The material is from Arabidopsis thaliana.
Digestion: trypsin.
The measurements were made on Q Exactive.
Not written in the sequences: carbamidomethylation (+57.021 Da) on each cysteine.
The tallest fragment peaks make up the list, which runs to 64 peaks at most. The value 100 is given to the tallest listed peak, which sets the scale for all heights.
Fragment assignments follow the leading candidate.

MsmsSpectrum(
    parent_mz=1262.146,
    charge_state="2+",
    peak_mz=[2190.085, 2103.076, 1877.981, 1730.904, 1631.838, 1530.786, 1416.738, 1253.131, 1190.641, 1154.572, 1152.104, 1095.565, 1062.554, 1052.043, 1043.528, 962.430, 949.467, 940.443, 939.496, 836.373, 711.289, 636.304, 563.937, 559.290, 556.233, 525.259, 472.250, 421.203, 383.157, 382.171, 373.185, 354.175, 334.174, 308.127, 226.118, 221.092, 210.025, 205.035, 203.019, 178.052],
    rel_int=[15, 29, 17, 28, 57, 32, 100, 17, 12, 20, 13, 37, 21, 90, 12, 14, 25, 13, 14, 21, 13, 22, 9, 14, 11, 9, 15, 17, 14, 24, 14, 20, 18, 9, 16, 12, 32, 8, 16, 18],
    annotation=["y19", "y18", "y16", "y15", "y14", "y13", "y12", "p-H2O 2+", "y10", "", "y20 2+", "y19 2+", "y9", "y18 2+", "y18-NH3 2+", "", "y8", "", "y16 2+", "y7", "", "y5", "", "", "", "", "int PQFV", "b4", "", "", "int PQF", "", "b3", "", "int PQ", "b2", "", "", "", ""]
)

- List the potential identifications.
  GYISPQFVTNPEKLLAEFENAR (very strong, 99%)

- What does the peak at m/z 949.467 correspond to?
  That's y8 at m/z 949.467, in other words the last 8 residues (LAEFENAR), charge 1+.

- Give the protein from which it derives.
  Chaperonin 60 subunit alpha 1, chloroplastic (CPN60A1, P21238), residues 242 to 263 (other genes whose proteins hold it: 1).

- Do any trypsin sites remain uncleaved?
  Number missed: 1, directly after K13.

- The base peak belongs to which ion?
  m/z 1416.738, ion y12, the last 12 residues (PEKLLAEFENAR), charge 1+.